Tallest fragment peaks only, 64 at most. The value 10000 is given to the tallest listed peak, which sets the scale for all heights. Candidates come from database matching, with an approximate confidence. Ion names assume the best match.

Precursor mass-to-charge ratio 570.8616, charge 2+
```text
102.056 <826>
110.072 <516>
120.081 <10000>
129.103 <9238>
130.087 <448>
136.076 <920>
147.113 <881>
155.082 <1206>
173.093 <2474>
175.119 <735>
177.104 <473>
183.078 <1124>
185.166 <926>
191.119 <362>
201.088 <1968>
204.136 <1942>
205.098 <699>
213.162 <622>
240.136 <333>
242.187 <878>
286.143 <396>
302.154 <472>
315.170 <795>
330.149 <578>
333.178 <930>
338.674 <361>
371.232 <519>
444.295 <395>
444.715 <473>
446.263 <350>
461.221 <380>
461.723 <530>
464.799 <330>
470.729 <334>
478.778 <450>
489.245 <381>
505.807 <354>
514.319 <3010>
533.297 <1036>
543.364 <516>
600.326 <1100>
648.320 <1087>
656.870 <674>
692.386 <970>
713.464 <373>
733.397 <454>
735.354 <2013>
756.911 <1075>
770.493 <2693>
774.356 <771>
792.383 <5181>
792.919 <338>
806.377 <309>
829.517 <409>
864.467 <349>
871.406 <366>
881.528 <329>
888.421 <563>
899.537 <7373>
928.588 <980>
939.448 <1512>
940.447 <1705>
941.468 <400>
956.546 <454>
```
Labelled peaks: 175.119: y1 +R, 444.295: y4 +AVV, 543.364: y5 +V, 713.464: y7 +GL, 770.493: y8 +G, 899.537: y9 +E, 514.319: y10²⁺ +K, 242.187: b2 +IK, 371.232: b3 +E, 881.528: y9-H2O, 505.807: y10-NH3²⁺, 315.170: internal KEG, 102.056: Imm-E
Proposed sequence: IKEGGLVAVVR
How sure: 99%
Could also be: none found
Modifications: none | Chemical formula: C51H93N15O14 | Theoretical neutral mass: 1139.7026 Da | Mass error: +5.3 ppm | Intensity explained: 23% | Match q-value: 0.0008 | Precursor neutral mass: 1139.709 Da
Further peaks fit a co-eluting peptide: EAFGSDSLEGK, charge 2, m/z 570.27; its peaks: 147.113: y1, 201.088: b2, 204.136: y2, 333.178: y3, 446.263: y4, 533.297: y5, 648.320: y6, 735.354: y7, 792.383: y8, 939.448: y9

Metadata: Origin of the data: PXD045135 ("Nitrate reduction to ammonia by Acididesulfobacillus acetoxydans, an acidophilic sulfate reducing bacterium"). Organism(s): Acididesulfobacillus acetoxydans. Conditions of this sample: strain: DSM 29876; material: cells; medium: anoxic basal medium with glycerol and yeast extract; time: mid-exponential phase; treatment: sulfate as electron acceptor (20 mM sulfate). For digestion, trypsin was used. Measured on Orbitrap Exploris 480 (HCD).